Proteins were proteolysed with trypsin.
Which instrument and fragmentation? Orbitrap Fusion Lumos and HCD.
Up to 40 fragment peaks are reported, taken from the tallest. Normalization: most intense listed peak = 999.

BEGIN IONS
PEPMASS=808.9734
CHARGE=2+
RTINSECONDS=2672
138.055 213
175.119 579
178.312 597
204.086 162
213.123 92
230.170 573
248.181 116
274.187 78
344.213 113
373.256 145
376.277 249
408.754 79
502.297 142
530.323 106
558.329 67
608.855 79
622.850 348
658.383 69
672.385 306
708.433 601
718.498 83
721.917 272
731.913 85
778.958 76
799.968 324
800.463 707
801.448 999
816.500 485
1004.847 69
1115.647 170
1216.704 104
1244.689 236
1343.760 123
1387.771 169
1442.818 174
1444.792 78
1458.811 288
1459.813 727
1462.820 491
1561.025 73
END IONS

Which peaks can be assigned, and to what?
175.119 y1; 230.170 tag ion; 274.187 y2; 344.213 b1; 373.256 y3; 502.297 y4; 558.329 b6^2; 622.850 b7^2; 672.385 b8^2; 721.917 b9^2; 799.968 precursor-H2O^2; 800.463 precursor-NH3^2; 801.448 y7; 816.500 b3; 1115.647 b6; 1244.689 b7; 1343.760 b8; 1442.818 b9

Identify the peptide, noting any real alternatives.
[TMT6plex]-NK[TMT6plex]DGLEEVVR, probability 0.99

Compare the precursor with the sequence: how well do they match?
The expected m/z is 808.9722, making the error +1.4 ppm.

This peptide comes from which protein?
Prefoldin subunit 2 (PFD2, Q9LJ98), residues 86 to 95.